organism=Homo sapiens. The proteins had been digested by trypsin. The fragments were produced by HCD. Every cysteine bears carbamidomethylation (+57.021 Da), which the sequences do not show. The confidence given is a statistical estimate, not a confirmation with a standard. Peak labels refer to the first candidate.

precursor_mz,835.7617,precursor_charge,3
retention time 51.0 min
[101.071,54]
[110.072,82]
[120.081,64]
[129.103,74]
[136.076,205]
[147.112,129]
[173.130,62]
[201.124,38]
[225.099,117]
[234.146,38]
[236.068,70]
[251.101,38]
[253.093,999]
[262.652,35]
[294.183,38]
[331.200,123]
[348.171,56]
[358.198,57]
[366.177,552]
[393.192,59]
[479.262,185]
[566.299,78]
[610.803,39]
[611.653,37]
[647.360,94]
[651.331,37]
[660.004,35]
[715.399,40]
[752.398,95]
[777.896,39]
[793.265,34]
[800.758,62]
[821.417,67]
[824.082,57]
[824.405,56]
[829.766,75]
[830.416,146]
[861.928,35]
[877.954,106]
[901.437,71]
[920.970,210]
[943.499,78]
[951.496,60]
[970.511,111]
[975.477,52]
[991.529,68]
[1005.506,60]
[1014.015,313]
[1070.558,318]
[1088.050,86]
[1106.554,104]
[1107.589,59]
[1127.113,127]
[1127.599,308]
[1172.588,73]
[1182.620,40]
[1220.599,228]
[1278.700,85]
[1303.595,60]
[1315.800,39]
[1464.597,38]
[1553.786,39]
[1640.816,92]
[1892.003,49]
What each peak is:
imm H 110.072
y1-H2O+ 129.103
imm Y 136.076
y1+ 147.112
int(LS-CO) 173.130
int(LS) 201.124
a2+ 225.099
y2+ 234.146
b2+ 253.093
y3+ 331.200
b3-H2O+ 348.171
y6++ 358.198
b3+ 366.177
b4+ 479.262
b5+ 566.299
y10++ 610.803
b6-H2O+ 647.360
y6+ 715.399
b7+ 752.398
precursor-H2O+++ 829.766
y7+ 830.416
y16++ 920.970
y8+ 943.499
y17++ 970.511
b10-H2O+ 991.529
y18-NH3++ 1005.506
y18++ 1014.015
y19++ 1070.558
b19++ 1088.050
y9+ 1106.554
y20++ 1127.113
b11+ 1172.588
y10+ 1220.599
y13+ 1553.786
y14+ 1640.816
Candidate: DHLLSVSLSGYINYLDRNNPSK
Match probability: 99%
PTMs: none; Elemental formula: C110H173N31O36; Source protein: WD repeat-containing protein 1 (WDR1, O75083); Location: 290-311; Precursor neutral mass: 2504.263 Da